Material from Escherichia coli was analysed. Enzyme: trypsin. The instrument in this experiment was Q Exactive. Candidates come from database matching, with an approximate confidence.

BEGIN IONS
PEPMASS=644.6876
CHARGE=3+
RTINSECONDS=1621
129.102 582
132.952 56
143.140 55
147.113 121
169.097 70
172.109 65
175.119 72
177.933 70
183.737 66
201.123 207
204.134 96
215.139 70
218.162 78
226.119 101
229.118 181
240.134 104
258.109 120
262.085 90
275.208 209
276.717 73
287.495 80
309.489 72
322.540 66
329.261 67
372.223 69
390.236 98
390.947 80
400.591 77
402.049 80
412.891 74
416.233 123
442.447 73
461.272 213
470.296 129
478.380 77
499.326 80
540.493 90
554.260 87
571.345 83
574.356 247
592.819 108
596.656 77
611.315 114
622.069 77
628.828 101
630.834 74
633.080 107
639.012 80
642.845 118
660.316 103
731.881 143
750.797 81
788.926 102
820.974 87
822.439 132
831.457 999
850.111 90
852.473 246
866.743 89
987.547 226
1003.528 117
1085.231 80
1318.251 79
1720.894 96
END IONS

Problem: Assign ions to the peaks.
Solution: y1 = 147.113, y2 = 275.208, y3 = 390.236, y4 = 461.272, y5 = 574.356, y8 = 831.457, y8^2 = 416.233, y10 = 987.547, y14^2 = 731.881, y16^2 = 852.473, b2 = 229.118, b4 = 470.296, b5 = 571.345, y1-H2O = 129.102, y3-H2O = 372.223, a2 = 201.123, precursor-NH3^3 = 639.012, int. IT = 215.139, int. GEA = 258.109, int. NM(ox) = 262.085

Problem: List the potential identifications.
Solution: VEKITLNM(ox)GVGEAIADKK (0.99)

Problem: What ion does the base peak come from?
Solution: m/z 831.457, ion y8, the last 8 residues (GEAIADKK), charge 1+.